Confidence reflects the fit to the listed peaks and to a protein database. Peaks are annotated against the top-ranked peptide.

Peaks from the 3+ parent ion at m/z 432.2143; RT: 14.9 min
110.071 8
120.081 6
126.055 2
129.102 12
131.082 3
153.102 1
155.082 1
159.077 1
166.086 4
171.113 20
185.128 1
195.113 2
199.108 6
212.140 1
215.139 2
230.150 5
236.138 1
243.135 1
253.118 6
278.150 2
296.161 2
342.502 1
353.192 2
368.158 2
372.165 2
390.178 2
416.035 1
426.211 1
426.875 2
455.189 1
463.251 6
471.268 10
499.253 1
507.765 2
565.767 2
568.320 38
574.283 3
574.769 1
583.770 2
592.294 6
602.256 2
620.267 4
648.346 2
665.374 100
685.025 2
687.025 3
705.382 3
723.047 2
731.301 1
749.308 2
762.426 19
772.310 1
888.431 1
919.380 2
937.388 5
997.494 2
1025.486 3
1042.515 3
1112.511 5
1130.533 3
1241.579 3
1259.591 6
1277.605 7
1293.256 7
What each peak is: 110.071 is imm(H), 120.081 is imm(F), 166.086 is y1+, 171.113 is b3-NH3++, 212.140 is b2-H2O+, 230.150 is b2+, 253.118 is y2+, 368.158 is internal TEH, 372.165 is y3-H2O+, 390.178 is y3+, 426.211 is precursor-H2O+++, 455.189 is internal TEHS, 574.769 is y10-H2O++, 583.770 is y10++, 602.256 is y5-H2O+, 620.267 is y5+, 731.301 is y6-H2O+, 749.308 is y6+, 888.431 is b8-NH3+, 919.380 is y8-H2O+, 937.388 is y8+, 1025.486 is b9-NH3+, 1042.515 is b9+
Putative peptide: KTKSTETEHSF
How sure: 99%
Molecular formula: C55H87N15O21
Intensity explained: 24%
Cleavages seen: 8 of 10
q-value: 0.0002
Protein match: DNA mismatch repair protein Mlh3 (MLH3, Q9UHC1)
Position in protein: 617-627
Organism: Homo sapiens

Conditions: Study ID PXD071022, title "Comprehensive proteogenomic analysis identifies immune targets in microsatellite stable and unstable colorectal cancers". Sample species: Homo sapiens. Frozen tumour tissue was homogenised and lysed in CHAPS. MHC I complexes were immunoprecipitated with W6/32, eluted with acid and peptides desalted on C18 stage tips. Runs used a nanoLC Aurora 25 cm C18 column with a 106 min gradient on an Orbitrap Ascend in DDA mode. Experimental condition: material: primary tumor tissue (colon); clinical group: colorectal adenocarcinoma; extract: HLA class I peptides (W6/32 immunoprecipitation). Enzyme: none (no digestion step). Instrument = Orbitrap Ascend.